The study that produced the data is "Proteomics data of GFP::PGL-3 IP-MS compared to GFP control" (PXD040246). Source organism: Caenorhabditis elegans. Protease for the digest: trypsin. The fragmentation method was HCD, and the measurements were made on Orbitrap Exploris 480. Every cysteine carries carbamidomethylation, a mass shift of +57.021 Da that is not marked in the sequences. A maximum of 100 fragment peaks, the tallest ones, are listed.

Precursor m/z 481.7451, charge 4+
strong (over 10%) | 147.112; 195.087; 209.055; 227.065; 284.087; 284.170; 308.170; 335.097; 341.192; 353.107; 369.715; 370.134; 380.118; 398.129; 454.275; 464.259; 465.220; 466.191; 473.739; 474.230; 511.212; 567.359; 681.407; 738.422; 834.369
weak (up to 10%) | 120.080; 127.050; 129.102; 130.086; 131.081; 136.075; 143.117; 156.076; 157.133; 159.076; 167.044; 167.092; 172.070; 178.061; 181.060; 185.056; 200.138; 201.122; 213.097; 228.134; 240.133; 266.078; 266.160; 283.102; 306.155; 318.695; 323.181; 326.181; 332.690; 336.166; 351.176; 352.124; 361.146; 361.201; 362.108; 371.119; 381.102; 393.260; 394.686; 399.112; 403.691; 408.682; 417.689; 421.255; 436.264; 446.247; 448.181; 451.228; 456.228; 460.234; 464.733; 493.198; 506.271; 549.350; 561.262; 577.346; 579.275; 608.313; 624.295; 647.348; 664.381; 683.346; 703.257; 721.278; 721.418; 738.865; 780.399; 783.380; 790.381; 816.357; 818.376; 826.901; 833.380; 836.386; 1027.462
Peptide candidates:
  TGISAEPIKEDDTEYKK (prob. 90%)
Mods: none
Theoretical neutral mass: 1922.9473 Da
Precursor mass error: +2.1 ppm
Share of listed intensity explained: 6%
Cleavages seen: 6 of 16
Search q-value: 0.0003
Species: Caenorhabditis elegans
Order not fixed by the main ion series: T1-G2, S4-E6, P7-K9, E10-D11, D12-K16
What each peak is: 147.112 is y1; 783.380 is y6; 1027.462 is y8; 683.346 is y11²⁺; 826.901 is y14²⁺; 159.076 is b2; 129.102 is y1-H2O; 130.086 is y1-NH3; 738.865 is y12-H2O²⁺; 131.081 is a2; 136.075 is immonium Y